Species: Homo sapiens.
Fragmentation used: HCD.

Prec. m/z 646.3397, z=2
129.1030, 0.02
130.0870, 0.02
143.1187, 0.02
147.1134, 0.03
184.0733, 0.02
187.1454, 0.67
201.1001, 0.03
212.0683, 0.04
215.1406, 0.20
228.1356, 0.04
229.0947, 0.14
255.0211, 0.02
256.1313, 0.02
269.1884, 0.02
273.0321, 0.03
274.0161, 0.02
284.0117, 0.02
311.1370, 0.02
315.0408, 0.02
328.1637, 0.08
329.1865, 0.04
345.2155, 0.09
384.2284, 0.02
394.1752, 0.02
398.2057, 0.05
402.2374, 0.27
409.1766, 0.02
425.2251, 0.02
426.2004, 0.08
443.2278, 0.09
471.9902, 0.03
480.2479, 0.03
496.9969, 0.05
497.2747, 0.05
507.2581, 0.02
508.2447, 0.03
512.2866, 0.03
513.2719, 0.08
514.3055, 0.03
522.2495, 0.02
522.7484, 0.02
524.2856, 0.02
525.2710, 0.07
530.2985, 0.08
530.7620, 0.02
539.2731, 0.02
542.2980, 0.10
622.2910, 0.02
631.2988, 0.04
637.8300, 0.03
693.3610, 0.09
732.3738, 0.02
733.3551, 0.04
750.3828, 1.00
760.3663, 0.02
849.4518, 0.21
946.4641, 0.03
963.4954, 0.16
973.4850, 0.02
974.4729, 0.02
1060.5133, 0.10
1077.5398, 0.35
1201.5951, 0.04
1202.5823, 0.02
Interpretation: TLNNVGYQGPTK - very strong
Elemental formula: C56H90N16O19 | Calculated mass: 1290.6568 Da | From protein: Leucine-rich repeat flightless-interacting protein 1 (LRRFIP1, Q32MZ4) | Position in protein: 268-279 | Organism: Homo sapiens | Measured neutral mass: 1290.665 Da | Stretches of unproven order: T1-L2, P10-T11
Peaks accounted for:
750.38	y7+
187.15	a2+
1077.54	y10+
402.24	y4+
849.45	y8+
215.14	b2+
963.50	y9+
229.09	int. NN
1060.51	y10-NH3+
542.30	b5+
345.22	y3+
443.23	b4+
693.36	y6+
328.16	int. NNV
513.27	y5-NH3+
426.20	b4-NH3+
530.30	y5+
525.27	b5-NH3+
329.19	b3+
733.36	y7-NH3+
228.14	int. LN
514.31	a5+
946.46	y9-NH3+
147.11	y1+
512.29	y5-H2O+
201.10	int. NN-CO
637.83	p-NH3++
129.10	y1-H2O+
530.76	y10-NH3++
524.29	b5-H2O+
425.23	y8++
130.09	y1-NH3+
384.23	y4-H2O+
732.37	y7-H2O+
256.13	int. GPT
539.27	y10++